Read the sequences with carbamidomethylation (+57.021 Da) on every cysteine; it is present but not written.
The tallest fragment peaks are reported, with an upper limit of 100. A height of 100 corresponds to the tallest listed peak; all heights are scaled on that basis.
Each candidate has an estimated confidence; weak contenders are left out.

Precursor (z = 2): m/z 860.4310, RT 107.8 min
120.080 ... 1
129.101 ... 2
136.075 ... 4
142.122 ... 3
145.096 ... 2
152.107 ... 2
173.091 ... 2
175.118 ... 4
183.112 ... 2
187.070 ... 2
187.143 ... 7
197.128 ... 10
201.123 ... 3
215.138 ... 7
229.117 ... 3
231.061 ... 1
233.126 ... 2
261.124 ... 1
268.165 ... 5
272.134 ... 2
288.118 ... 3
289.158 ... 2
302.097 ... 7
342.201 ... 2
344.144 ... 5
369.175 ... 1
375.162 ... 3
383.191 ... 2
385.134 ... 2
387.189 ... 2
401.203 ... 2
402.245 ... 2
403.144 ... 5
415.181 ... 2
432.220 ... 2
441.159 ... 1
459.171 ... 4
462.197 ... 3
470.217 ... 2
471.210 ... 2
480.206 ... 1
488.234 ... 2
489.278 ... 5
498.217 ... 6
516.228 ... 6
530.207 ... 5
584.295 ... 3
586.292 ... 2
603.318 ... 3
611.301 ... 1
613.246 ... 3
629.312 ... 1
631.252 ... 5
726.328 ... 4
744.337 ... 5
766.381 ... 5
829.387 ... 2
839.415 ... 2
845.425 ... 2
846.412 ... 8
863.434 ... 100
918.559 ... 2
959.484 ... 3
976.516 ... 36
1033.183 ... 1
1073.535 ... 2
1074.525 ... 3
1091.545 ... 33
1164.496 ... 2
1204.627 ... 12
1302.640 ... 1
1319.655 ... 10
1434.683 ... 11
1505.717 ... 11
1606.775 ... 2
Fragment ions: y1 (175.118), y2 (289.158), y3 (402.245), y4 (489.278), y5 (603.318), y6 (766.381), y7 (863.434), y7(2+) (432.220), y8 (976.516), y9 (1091.545), y10 (1204.627), y11 (1319.655), y12 (1434.683), y13 (1505.717), y14 (1606.775), b2 (215.138), b4 (401.203), b5 (516.228), b6 (629.312), b7 (744.337), y2-17 (272.134), y5-17 (586.292), y7-18 (845.425), y7-17 (846.412), y8-17 (959.484), y9-18 (1073.535), y9-17 (1074.525), b2-18 (197.128), b3-18 (268.165), b4-18 (383.191), b5-18 (498.217), b6-18 (611.301), b7-18 (726.328), b8-18 (839.415), a2 (187.143), a5 (488.234), TA-28 internal (145.096), TA internal (173.091), SL-18 internal (183.112), AD internal (187.070), SL internal (201.123), DL internal (229.117), DD internal (231.061), PY-28 internal (233.126), PY internal (261.124), TAD internal (288.118), ADD internal (302.097), LDL internal (342.201), DDL internal (344.144), PYN internal (375.162), TADD internal (403.144), ADDL internal (415.181), DDLD internal (459.171), PYNS internal (462.197), immonium Y (136.075)
Proposed peptide: LTADDLDLPYNSLNR - 0.99
Chemical formula: C74H118N20O27
Error: -0.0 ppm
Bonds covered: 14 of 14
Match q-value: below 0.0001
Measured neutral mass: 1718.847 Da

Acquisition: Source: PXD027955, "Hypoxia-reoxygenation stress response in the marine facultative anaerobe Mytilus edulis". Taxonomy: Mytilus edulis. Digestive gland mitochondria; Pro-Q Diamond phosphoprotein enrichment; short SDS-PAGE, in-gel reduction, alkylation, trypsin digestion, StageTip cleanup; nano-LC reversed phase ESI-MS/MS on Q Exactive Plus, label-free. Sample details: material: digestive gland mitochondria; extract: phosphoprotein enrichment; treatment: hypoxia-reoxygenation (10 min anoxia, 15 min reoxygenation). Digestion of the proteins employed trypsin.